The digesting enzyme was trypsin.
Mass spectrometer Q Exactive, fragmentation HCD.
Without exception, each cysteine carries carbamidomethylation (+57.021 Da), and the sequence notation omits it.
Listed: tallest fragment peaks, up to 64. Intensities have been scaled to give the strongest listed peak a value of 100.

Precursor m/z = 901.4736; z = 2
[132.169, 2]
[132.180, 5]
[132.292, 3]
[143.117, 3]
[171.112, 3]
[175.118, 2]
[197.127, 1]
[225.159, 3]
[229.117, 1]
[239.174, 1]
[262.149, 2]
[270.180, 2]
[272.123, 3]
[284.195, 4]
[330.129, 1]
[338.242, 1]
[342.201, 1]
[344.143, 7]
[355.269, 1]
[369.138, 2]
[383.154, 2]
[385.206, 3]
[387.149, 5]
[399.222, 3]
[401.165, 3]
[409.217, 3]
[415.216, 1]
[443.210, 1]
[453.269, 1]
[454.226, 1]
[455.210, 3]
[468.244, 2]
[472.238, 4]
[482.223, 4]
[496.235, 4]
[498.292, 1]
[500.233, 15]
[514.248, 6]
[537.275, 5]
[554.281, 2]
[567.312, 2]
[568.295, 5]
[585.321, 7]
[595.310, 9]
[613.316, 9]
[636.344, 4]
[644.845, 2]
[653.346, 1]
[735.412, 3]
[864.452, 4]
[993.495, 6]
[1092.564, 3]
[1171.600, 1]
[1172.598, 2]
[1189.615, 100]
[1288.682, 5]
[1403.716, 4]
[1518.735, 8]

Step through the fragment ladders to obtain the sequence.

The precursor ion (m/z 901.4736, charge 2+) has a neutral mass of 1800.933 Da.

The y series goes from the C-terminus, and its starting value is water plus a proton (19.018):
y1 175.118: +156.100 = R
y2 262.149: +87.031 = S
y3 409.217: +147.068 = F
y4 537.275: +128.058 = Q
y5 636.344: +99.069 = V
y6 735.412: +99.068 = V
y7 864.452: +129.040 = E
y8 993.495: +129.043 = E
y9 1092.564: +99.069 = V
y10 1189.615: +97.051 = P
y11 1288.682: +99.067 = V
y12 1403.716: +115.034 = D
y13 1518.735: +115.019 = D
Whole peptide (MH+) minus the last y ion: 283.20 = an unread stretch

With a proton (1.007) as the starting point, the b ladder from the N-terminus reads:
b2 171.112: +170.105 = perhaps A + V, or G + L/I (order unknown)
b3 284.195: +113.083 = L/I
b4 399.222: +115.027 = D
b5 514.248: +115.026 = D
b6 613.316: +99.068 = V

Partial sequence: (170.105 Da)LDDVPVEEVVQFSR. L stands for leucine or isoleucine, which have the same mass.

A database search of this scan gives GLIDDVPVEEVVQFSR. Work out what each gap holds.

GL weighs 170.106, for the gap of 170.105.
Its calculated mass is 1800.926 Da, and the precursor gives 1800.933.

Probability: 90%
Labelled peaks:
175.118: y1+
262.149: y2+
409.217: y3+
537.275: y4+
636.344: y5+
735.412: y6+
864.452: y7+
993.495: y8+
1092.564: y9+
1189.615: y10+
595.310: y10++
1288.682: y11+
644.845: y11++
1403.716: y12+
1518.735: y13+
171.112: b2+
284.195: b3+
399.222: b4+
514.248: b5+
613.316: b6+
1171.600: y10-H2O+
1172.598: y10-NH3+
496.235: b5-H2O+
143.117: a2+
585.321: a6+
197.127: internal VP
229.117: internal ID
330.129: internal DDV
342.201: internal LID
344.143: internal IDD
443.210: internal IDDV
455.210: internal PVEE
554.281: internal PVEEV
653.346: internal PVEEVV